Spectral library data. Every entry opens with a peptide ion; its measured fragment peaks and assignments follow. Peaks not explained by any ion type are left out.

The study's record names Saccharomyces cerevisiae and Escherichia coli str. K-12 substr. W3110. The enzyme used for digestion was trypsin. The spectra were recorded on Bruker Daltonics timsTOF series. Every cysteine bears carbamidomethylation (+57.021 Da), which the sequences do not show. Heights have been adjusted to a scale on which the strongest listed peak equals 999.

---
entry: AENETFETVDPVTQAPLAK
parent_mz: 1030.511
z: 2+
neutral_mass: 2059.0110
peak_mz: [428.29,545.22,627.38,674.27,728.44,821.33,904.36,922.37,924.54,1003.44,1004.42,1039.58,1136.46,1138.64,1239.70,1368.75]
I: [485,282,223,544,155,402,157,89,631,204,190,999,153,184,210,264]
annotation: ["y4","b5","y6","b6-H2O","y7","b7","b8-H2O","b8","y9","b9-H2O","b9-NH3","y10","b10","y11","y12","y13"]
Match confidence: very high

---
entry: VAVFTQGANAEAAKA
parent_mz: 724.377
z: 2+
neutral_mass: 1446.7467
peak_mz: [270.18,360.23,489.27,518.30,560.30,589.80,630.32,646.35,666.33,674.35,745.38,802.40,913.43,930.46,941.47,1013.50,1031.51,1178.58,1277.65]
I: [354,82,128,106,68,192,203,101,145,382,173,999,291,603,77,109,212,657,139]
annotation: ["b3","y4","y5","b5","y6","y12²⁺","y13-H2O²⁺","b6","y14-NH3²⁺","y7","y8","y9","y10-NH3","y10","b10-H2O","y11-H2O","y11","y12","y13"]
Match confidence: very high